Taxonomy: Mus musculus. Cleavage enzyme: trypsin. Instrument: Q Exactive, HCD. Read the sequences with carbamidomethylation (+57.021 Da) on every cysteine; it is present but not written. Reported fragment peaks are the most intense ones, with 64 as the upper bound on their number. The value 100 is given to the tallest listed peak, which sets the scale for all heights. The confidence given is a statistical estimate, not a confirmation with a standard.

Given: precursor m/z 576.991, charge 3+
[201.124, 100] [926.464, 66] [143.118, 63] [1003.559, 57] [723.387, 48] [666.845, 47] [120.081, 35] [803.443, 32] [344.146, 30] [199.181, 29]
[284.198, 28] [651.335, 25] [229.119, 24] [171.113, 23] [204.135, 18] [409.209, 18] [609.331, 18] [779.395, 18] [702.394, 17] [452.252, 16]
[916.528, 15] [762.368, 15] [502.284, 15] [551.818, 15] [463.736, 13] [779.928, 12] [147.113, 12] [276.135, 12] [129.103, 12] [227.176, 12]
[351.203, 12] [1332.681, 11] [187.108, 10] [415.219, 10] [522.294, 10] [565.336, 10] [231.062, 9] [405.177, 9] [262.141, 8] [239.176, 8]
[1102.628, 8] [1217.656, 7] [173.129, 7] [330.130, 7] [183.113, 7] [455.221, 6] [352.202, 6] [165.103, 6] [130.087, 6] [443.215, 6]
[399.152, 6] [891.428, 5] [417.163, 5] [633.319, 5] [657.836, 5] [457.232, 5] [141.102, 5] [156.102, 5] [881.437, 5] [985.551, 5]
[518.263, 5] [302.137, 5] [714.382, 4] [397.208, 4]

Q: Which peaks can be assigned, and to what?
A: 147.113 y1+, 204.135 y2+, 351.203 y3+, 452.252 y4+, 565.336 y5+, 702.394 y6+, 803.443 y7+, 916.528 y8+, 1003.559 y9+, 502.284 y9++, 1102.628 y10+, 551.818 y10++, 1217.656 y11+, 609.331 y11++, 1332.681 y12+, 666.845 y12++, 723.387 y13++, 779.928 y14++, 171.113 b2+, 284.198 b3+, 129.103 y1-H2O+, 130.087 y1-NH3+, 187.108 y2-NH3+, 985.551 y9-H2O+, 657.836 y12-H2O++, 714.382 y13-H2O++, 143.118 a2+, 173.129 int SL-CO, 183.113 int SL-H2O, 199.181 int LI-CO, 201.124 int SL, 227.176 int LI, 229.119 int LD, 231.062 int DD, 302.137 int DVS, 330.130 int DDV, 344.146 int LDD, 352.202 int LTH, 415.219 int DVSL, 417.163 int DDVS, 443.215 int LDDV, 457.232 int ILDD, 120.081 Imm-F

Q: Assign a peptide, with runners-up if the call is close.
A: GLILDDVSLTHLTFGK
How sure: confident
Other candidates: none close

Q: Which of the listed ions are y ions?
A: y1, y2, y3, y4, y5, y6, y7, y8, y9, y10, y11, y12, y13 and y14.

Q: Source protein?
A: Prohibitin 1 (Phb1, P67778), residues 162 to 177 (other genes whose proteins hold it: 1).

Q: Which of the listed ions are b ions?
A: b2 and b3.

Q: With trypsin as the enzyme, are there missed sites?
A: No missed sites.